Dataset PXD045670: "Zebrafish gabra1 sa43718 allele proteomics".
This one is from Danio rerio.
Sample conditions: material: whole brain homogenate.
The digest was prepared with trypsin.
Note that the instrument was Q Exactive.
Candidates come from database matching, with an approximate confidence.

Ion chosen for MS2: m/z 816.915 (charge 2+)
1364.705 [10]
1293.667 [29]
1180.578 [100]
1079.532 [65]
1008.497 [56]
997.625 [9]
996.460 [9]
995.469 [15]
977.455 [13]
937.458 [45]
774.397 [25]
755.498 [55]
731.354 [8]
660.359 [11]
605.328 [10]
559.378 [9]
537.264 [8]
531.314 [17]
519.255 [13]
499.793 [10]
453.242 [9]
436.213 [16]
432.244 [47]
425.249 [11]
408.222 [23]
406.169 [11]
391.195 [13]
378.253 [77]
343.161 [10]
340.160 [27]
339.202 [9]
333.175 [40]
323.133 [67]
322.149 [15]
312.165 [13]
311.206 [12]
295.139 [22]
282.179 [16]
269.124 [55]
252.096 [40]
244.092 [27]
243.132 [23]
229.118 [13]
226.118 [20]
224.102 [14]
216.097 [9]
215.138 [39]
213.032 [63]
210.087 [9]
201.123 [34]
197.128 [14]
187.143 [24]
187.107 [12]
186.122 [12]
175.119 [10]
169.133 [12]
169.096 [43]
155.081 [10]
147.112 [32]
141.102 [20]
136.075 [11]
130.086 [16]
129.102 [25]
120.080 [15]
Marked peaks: 129.102 y1-18, 130.086 y1-17, 136.075 Y immonium, 141.102 internal-PA-28, 147.112 y1, 155.081 internal-GP, 169.096 internal-PA, 187.143 internal-LT-28, 197.128 internal-LT-18, 201.123 internal-EV-28, 215.138 internal-LT, 216.097 internal-NE-28, 226.118 internal-GPA, 229.118 internal-EV, 244.092 internal-NE, 252.096 b3-17, 269.124 b3, 282.179 internal-PAL, 312.165 a4, 322.149 b4-18, 323.133 b4-17, 333.175 y3, 339.202 internal-GPAL, 340.160 b4, 343.161 internal-NEV, 425.249 a5, 432.244 y4, 436.213 b5-17, 453.242 b5, 531.314 y5, 537.264 b6-17, 660.359 y6, 774.397 y7, 937.458 y8, 1008.497 y9, 1079.532 y10, 1180.578 y11, 1293.667 y12, 1364.705 y13
Best match: NGPALTAAYNEVVGEK (very strong)
Mods: none | Formula: C71H113N19O25 | Monoisotopic mass: 1631.8155 Da | Matched intensity: 69% | Backbone bonds with an ion: 12 of 15 | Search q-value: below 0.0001 | Protein: Drebrin-like b (dbnlb, F1QIB3) | Species: Danio rerio